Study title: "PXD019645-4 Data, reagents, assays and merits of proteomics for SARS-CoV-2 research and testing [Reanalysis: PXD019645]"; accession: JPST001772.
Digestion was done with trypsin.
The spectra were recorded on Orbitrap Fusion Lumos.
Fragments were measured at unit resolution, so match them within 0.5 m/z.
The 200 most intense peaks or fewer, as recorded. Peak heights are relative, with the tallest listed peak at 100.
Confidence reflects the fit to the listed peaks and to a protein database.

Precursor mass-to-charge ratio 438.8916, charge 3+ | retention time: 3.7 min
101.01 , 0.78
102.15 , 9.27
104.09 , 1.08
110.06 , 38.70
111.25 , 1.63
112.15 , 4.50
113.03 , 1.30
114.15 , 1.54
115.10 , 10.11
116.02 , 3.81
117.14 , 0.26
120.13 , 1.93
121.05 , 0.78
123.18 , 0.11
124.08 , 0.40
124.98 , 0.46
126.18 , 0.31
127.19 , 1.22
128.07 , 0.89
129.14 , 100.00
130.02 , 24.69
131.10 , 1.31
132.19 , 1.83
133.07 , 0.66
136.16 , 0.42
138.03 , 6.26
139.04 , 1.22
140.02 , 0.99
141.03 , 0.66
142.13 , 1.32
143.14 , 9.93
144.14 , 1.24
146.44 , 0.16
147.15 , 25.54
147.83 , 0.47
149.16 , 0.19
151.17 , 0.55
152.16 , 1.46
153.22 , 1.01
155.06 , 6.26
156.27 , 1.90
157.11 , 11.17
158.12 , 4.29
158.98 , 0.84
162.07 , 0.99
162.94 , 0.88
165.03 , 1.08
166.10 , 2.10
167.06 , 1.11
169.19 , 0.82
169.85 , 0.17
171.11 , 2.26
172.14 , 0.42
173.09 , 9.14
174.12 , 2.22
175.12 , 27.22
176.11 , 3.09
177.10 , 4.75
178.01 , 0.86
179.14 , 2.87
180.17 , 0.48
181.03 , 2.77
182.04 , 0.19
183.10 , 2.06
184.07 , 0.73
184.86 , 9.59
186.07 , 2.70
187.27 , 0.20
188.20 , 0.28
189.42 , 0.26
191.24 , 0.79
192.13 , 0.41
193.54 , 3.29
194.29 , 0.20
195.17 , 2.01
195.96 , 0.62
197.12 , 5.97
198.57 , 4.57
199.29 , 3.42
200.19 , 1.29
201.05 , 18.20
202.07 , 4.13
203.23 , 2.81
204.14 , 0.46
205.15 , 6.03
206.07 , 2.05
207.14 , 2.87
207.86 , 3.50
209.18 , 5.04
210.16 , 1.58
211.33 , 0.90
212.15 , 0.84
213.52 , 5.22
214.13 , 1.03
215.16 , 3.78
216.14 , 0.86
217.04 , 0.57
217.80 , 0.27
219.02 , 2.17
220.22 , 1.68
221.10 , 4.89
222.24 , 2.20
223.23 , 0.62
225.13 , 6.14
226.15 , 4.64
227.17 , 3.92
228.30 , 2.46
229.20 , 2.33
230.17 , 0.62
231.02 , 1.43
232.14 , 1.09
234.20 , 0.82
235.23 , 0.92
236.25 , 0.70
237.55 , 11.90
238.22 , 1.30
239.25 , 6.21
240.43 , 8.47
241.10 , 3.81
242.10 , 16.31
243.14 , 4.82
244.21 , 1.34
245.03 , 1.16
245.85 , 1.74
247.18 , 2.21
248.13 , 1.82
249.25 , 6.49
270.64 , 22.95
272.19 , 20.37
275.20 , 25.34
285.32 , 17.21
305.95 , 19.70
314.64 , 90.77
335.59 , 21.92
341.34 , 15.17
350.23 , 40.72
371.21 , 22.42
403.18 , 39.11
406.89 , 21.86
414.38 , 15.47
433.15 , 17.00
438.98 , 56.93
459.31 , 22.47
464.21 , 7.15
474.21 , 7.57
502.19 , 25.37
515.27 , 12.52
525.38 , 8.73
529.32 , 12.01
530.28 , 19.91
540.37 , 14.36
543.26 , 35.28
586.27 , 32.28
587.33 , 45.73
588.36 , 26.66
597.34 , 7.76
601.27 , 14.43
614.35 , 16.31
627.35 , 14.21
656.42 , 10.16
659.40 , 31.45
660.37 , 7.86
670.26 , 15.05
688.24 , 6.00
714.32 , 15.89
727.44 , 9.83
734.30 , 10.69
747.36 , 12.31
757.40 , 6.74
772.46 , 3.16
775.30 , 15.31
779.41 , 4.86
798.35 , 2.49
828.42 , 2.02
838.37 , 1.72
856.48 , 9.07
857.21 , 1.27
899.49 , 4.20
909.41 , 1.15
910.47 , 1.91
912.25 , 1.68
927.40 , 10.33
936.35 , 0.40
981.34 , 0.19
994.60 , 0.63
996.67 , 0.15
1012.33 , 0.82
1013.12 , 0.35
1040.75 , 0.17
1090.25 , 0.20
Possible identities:
  VRDMVSSHVER | firm, 99%
Mods: none
Chemical formula: C53H91N19O18S
Monoisotopic mass: 1313.6510 Da
Matched intensity: 26%
Bonds covered: 8 of 10
Order not fixed by the main ion series: V1-R2, V9-E10
Matched peaks:
mz,ion
175.12,y1
403.18,y3
540.37,y4
270.64,y4(2+)
627.35,y5
314.64,y5(2+)
714.32,y6
530.28,y9(2+)
371.21,b3
502.19,b4
601.27,b5
688.24,b6
775.30,b7
157.11,y1-H2O
433.15,precursor-H2O(3+)
110.06,Imm-H